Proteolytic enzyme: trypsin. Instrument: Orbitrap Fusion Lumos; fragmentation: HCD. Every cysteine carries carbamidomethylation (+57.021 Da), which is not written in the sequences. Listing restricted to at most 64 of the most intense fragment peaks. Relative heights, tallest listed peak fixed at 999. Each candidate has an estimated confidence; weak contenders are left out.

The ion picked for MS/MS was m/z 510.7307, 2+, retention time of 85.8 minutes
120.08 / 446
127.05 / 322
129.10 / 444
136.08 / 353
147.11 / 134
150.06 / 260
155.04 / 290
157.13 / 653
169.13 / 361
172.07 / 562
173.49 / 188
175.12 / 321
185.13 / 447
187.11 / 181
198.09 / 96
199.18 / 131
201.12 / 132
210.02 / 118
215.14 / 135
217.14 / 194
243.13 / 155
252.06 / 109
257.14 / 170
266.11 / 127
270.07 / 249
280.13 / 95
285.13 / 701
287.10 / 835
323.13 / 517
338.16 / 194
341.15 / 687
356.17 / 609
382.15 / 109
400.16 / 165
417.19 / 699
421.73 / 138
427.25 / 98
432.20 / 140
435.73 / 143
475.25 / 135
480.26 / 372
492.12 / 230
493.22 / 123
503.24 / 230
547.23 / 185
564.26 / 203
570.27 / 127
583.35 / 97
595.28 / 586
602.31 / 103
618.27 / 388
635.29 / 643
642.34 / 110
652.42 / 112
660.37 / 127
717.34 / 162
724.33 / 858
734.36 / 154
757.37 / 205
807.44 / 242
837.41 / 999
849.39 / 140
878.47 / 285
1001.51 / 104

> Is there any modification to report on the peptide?
No, there is none to report.

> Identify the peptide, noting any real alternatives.
GNDVAFHFN
ID confidence: 99%

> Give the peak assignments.
y2	280.13
y3	417.19
y4	564.26
y5	635.29
y6	734.36
y7	849.39
b2	172.07
b3	287.10
y3-NH3	400.16
y4-NH3	547.23
y5-NH3	618.27
y6-NH3	717.34
b2-NH3	155.04
b3-NH3	270.07
int. AFH	356.17
int. FHF	432.20
int. AFHF	503.24
immonium F	120.08

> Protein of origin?
Galectin-3 (Lgals3, P16110), residues 166 to 174.

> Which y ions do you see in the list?
y2, y3, y4, y5, y6 and y7.